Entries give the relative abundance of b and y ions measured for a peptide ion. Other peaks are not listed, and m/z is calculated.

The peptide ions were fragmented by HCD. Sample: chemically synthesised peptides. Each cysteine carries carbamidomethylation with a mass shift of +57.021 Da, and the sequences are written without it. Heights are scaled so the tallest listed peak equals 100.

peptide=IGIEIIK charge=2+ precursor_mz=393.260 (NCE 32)
147.113	20	y_1
171.113	39	b_2
260.197	37	y_2
284.197	2	b_3
373.281	18	y_3
413.239	51	b_4
502.324	18	y_4
526.324	7	b_5
615.408	14	y_5
672.429	100	y_6

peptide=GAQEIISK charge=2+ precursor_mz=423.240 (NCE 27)
129.066	79	b_2
147.113	19	y_1
230.660	2	y_4²⁺
234.145	94	y_2
257.124	16	b_3
347.229	58	y_3
359.211	28	y_6²⁺
386.167	14	b_4
394.729	6	y_7²⁺
460.313	41	y_4
499.251	8	b_5
589.356	100	y_5
612.335	2	b_6
717.414	94	y_6

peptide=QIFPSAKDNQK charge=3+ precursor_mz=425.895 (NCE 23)
147.113	2	y_1
242.150	2	b_2
352.190	1	y_6²⁺
389.214	3	y_3
395.706	10	y_7²⁺
444.235	100	b_8²⁺
504.241	5	y_4
517.767	62	y_9²⁺
565.285	2	b_10²⁺
574.309	3	y_10²⁺
632.336	2	y_5
703.373	2	y_6
790.405	3	y_7
887.458	1	y_8

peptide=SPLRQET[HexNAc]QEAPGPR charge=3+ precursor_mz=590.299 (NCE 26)
213.627	22	y_4²⁺
249.145	5	y_5²⁺
356.193	4	b_6²⁺
377.696	4	y_7²⁺
426.246	100	y_4
497.283	56	y_5
572.286	3	b_8²⁺
626.326	34	y_6
711.378	14	b_6
754.384	12	y_7

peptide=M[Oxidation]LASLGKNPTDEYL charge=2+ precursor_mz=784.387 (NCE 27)
132.102	7	y_1
261.127	100	b_2
295.165	62	y_2
332.164	81	b_3
419.196	23	b_4
424.208	4	y_3
515.273	5	b_10²⁺
532.280	12	b_5
539.235	2	y_4
572.787	19	b_11²⁺
589.301	4	b_6
637.308	55	b_12²⁺
640.282	1	y_5
717.396	8	b_7
718.840	14	b_13²⁺
737.335	26	y_6
831.439	24	b_8
851.378	7	y_7
928.492	1	b_9
979.473	5	y_8
1029.540	8	b_10
1036.495	35	y_9
1144.567	11	b_11
1149.579	12	y_10
1236.611	30	y_11
1273.609	32	b_12
1307.648	25	y_12
1420.732	1	y_13
1436.673	2	b_13

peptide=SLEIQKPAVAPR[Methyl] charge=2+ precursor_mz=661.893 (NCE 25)
189.135	6	y_1
201.123	12	b_2
286.187	5	y_2
330.166	42	b_3
357.224	4	y_3
376.742	3	y_7²⁺
440.772	4	y_8²⁺
443.250	18	b_4
497.314	22	y_9²⁺
561.835	24	y_10²⁺
571.309	15	b_5
624.383	100	y_6
699.404	4	b_6
752.478	34	y_7
880.536	32	y_8
966.562	6	b_9
1037.599	4	b_10

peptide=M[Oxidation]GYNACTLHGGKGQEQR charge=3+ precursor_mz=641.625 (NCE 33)
175.119	8	y_1
205.064	29	b_2
303.178	21	y_2
368.127	28	b_3
430.223	10	y_8²⁺
432.220	4	y_3
482.170	4	b_4
498.752	41	y_9²⁺
553.208	4	b_5
555.294	13	y_10²⁺
560.279	5	y_4
605.818	18	y_11²⁺
617.300	22	y_5
685.833	51	y_12²⁺
721.352	61	y_13²⁺
745.395	5	y_6
778.373	100	y_14²⁺
802.417	14	y_7
859.438	60	y_8
859.905	29	y_15²⁺
888.416	36	y_16²⁺
996.497	37	y_9
1109.581	7	y_10
1210.629	4	y_11
1370.659	1	y_12

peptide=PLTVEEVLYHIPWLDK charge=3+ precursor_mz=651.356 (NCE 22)
147.113	2	y_1
211.144	20	b_2
262.140	2	y_2
312.192	5	b_3
411.260	2	b_4
454.753	4	y_7²⁺
536.285	3	y_8²⁺
540.303	1	b_5
591.314	12	b_10²⁺
592.827	2	y_9²⁺
642.361	5	y_10²⁺
647.856	11	b_11²⁺
658.356	15	y_5
669.345	2	b_6
706.882	4	y_11²⁺
768.414	3	b_7
771.404	16	y_12²⁺
789.422	1	b_13²⁺
820.938	15	y_13²⁺
871.462	100	y_14²⁺
881.498	3	b_8
903.477	4	b_15²⁺
908.499	4	y_7
928.004	16	y_15²⁺
1071.562	3	y_8

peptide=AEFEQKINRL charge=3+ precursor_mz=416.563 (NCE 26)
201.087	18	b_2
288.203	1	y_2
322.216	2	y_5²⁺
386.245	7	y_6²⁺
402.246	12	y_3
450.767	9	y_7²⁺
515.330	18	y_4
524.301	100	y_8²⁺
588.822	26	y_9²⁺
643.425	13	y_5
771.484	12	y_6
900.526	3	y_7